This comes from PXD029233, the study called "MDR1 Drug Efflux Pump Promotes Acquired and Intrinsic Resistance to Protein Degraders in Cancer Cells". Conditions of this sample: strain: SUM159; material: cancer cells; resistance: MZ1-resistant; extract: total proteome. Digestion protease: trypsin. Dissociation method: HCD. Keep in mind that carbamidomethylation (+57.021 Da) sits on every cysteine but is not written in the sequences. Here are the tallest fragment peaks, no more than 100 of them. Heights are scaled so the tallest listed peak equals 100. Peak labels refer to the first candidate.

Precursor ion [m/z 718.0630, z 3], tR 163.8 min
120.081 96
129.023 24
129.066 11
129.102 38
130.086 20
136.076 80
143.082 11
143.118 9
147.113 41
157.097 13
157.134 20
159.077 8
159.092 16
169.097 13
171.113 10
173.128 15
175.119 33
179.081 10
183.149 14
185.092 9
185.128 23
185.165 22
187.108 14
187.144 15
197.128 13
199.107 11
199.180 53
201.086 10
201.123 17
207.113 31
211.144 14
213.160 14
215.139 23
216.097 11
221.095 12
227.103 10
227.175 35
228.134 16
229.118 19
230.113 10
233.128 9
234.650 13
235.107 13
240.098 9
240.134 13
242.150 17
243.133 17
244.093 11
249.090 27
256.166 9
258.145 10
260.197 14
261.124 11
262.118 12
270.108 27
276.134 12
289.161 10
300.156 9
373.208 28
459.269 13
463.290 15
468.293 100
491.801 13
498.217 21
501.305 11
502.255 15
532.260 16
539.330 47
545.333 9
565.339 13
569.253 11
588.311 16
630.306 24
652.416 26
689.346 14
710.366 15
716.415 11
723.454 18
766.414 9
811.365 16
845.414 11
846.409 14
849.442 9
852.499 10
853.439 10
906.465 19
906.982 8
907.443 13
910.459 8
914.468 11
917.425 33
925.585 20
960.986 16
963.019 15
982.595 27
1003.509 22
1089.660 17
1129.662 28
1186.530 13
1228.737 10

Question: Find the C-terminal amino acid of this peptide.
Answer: K, lysine.

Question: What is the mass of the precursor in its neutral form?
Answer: Subtract 1.00728 from the m/z and multiply the result by 3: 2151.167 Da.

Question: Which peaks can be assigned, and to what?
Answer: imm. F (120.081) | y(1)-H2O (129.102) | y(1)-NH3 (130.086) | imm. Y (136.076) | y(1) (147.113) | b(2)-CH4SO (185.092) | y(3) 2+ (187.108) | a(2) (221.095) | y(4)-H2O 2+ (242.150) | b(2) (249.090) | y(2)-H2O (258.145) | y(3) (373.208) | y(8) 2+ (463.290) | y(9) 2+ (491.801) | y(4) (501.305) | y(10) 2+ (565.339) | b(7) (811.365) | y(9) (982.595) | y(10) (1129.662) | y(11) (1228.737)

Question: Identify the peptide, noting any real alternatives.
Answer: M(+15.99)TYQSIAIVFGPTLLKPEK
Confidence in the match: confident